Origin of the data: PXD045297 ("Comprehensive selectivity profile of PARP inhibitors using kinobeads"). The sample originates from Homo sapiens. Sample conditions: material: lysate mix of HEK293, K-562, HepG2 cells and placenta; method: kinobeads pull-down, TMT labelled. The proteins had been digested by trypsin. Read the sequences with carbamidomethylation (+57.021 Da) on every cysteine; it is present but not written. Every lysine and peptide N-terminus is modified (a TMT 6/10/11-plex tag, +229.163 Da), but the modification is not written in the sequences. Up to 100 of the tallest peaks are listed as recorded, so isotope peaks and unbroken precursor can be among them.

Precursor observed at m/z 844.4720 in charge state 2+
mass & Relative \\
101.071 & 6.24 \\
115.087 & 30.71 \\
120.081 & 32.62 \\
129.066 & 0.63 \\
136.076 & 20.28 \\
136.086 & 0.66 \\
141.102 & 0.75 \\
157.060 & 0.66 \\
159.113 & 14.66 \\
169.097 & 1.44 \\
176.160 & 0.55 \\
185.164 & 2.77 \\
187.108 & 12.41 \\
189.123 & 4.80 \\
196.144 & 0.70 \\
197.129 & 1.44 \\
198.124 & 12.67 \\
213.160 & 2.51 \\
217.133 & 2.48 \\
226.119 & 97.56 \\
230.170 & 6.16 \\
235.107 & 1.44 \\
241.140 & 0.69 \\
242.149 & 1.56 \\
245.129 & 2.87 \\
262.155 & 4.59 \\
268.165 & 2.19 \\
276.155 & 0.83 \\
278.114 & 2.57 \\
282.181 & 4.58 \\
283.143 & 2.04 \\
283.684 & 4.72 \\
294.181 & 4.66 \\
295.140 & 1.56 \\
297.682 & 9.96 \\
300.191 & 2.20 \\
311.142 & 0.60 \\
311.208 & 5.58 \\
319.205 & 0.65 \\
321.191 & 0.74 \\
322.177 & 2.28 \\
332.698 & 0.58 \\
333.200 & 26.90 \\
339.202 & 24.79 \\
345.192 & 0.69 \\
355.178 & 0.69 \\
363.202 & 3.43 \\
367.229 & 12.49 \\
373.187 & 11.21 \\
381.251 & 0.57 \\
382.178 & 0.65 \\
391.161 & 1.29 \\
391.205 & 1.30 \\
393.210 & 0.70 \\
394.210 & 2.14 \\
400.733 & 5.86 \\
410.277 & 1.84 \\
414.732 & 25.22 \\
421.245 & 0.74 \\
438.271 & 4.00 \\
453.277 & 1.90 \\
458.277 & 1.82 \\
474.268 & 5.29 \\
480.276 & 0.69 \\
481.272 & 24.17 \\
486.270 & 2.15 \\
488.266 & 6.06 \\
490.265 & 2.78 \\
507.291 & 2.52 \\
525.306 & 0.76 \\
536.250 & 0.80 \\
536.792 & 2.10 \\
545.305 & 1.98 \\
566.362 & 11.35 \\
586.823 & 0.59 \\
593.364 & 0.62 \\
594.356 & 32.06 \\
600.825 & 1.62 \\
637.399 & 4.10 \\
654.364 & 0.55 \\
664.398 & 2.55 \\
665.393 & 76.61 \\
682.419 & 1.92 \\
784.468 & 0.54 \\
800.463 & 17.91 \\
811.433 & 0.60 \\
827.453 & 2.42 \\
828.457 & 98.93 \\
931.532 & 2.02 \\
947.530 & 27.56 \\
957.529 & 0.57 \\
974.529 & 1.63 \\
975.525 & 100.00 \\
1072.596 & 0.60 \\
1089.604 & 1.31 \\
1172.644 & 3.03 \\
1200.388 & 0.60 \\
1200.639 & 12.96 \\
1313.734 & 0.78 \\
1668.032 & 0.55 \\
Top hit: HNIAYFPQIVSVA (prob. 0.99)
Formula: C77[13C]4H123N18[15N]O20 | Calculated mass: 1686.9296 Da | Error: -0.1 ppm | Share of listed intensity explained: 80% | Bonds covered: 10 of 12 | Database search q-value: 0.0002 | Protein: Isochorismatase domain-containing protein 2 (ISOC2, Q96AB3) | Measured neutral mass: 1686.929 Da | Termini: one end was not made by the enzyme
Peak assignments: b6 (975.53), b5 (828.46), int. PQ (226.12), b4 (665.39), imm F (120.08), b3 (594.36), a6 (947.53), int. PQI (339.20), b2 (481.27), imm Y (136.08), a5 (800.46), int. VS-CO (159.11), b8 (1200.64), int. PQ-CO (198.12), b1 (367.23), int. VS (187.11), a3 (566.36), int. FPQ (373.19), imm Q (101.07), tag ion (230.17), b6 2+ (488.27), y2 (189.12), int. IVS-H2O (282.18), a4 (637.40), int. PQIV (438.27), a8 (1172.64), int. FP (245.13), int. IV-CO (185.16), int. IV (213.16), int. FP-CO (217.13), int. IVS (300.19), int. FPQI (486.27), b7 2+ (536.79), int. YF-CO (283.14), a2 (453.28), b8 2+ (600.83), int. QI (242.15), int. VS-H2O (169.10), int. AY (235.11), y3 (276.16), int. YFPQ (536.25), int. PQIVS (525.31), int. AYF (382.18), int. YF (311.14), b5-NH3 (811.43)